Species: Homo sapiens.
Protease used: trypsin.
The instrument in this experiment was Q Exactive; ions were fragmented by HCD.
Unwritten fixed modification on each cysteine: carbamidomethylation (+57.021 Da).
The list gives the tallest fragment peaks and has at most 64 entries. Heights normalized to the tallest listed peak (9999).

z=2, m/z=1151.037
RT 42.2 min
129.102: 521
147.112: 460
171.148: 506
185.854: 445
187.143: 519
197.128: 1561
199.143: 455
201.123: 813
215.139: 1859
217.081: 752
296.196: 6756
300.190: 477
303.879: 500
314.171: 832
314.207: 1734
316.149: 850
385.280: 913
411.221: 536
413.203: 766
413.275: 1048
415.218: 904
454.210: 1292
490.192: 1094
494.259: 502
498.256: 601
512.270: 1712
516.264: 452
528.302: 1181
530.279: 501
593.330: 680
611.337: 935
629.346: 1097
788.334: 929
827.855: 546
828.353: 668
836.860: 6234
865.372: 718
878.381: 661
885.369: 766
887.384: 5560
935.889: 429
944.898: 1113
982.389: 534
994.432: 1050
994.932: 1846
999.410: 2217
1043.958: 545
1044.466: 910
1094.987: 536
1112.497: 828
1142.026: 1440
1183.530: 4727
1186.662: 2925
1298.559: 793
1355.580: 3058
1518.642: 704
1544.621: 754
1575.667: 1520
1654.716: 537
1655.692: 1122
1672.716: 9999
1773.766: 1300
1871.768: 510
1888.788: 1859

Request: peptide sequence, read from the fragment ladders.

Precursor (2+) at m/z 1151.037: neutral mass 2300.059 Da.

y ions read from the C-terminal end; the starting point is water plus a proton (19.018):
y1 147.112: +128.094 = K
y3 454.210: +307.098 = perhaps C(+57.02) + F (order unknown)
y(n) 885.369: +431.159 = a stretch of undetermined residues
y(n) 999.410: +114.041 = N
y(n) 1112.497: +113.087 = L/I
y(n) 1183.530: +71.033 = A
y(n) 1298.559: +115.029 = D
y(n) 1355.580: +57.021 = G
y(n) 1518.642: +163.062 = Y
y(n) 1575.667: +57.025 = G
y(n) 1672.716: +97.049 = P
y(n) 1773.766: +101.050 = T
y(n) 1888.788: +115.022 = D
Delta (MH+ - last y): 412.28 = a stretch of undetermined residues

b-ion ladder, read starting at the N-terminus, from a single proton (1.007):
b2 215.139: +214.132 = perhaps L/I + T (order unknown)
b3 314.207: +99.068 = V
b4 413.275: +99.068 = V
b5 528.302: +115.027 = D
b6 629.346: +101.044 = T

That gives [214.132 Da]VVDTPGYGDALN[431.159 Da][307.098 Da]K; these steps do not settle the rest. L = Leu or Ile.

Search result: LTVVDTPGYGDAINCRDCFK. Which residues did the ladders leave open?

214.132 Da is LT, whose residues add up to 214.132.
431.159 Da is C[+57.0215]RD, whose residues add up to 431.159.
307.098 Da is C[+57.0215]F, whose residues add up to 307.099.
Calculated mass 2300.057 Da; observed 2300.059 Da.

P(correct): 99%
Labelled peaks: 129.102 (y1-H2O); 147.112 (y1); 171.148 (int VV-CO); 187.143 (a2); 197.128 (b2-H2O); 199.143 (int VV); 201.123 (int TV); 215.139 (b2); 217.081 (int DT); 296.196 (b3-H2O); 300.190 (int TVV); 314.171 (int VVD); 314.207 (b3); 316.149 (int VDT); 385.280 (a4); 413.203 (int VDTP); 413.275 (b4); 415.218 (int TVVD); 454.210 (y3); 490.192 (int PGYGD); 528.302 (b5); 611.337 (b6-H2O); 629.346 (b6); 788.334 (y13++); 827.855 (y14-H2O++); 828.353 (y14-NH3++); 836.860 (y14++); 878.381 (y15-H2O++); 885.369 (y6); 887.384 (y15++); 935.889 (y16-H2O++); 944.898 (y16++); 982.389 (y7-NH3); 994.432 (y17++); 994.932 (y17++ isotope); 999.410 (y7); 1043.958 (y18++); 1044.466 (y18++ isotope); 1112.497 (y8); 1142.026 (precursor-H2O++); 1183.530 (y9); 1298.559 (y10); 1355.580 (y11); 1518.642 (y12); 1575.667 (y13); 1654.716 (y14-H2O); 1655.692 (y14-NH3); 1672.716 (y14); 1773.766 (y15); 1871.768 (y16-NH3); 1888.788 (y16)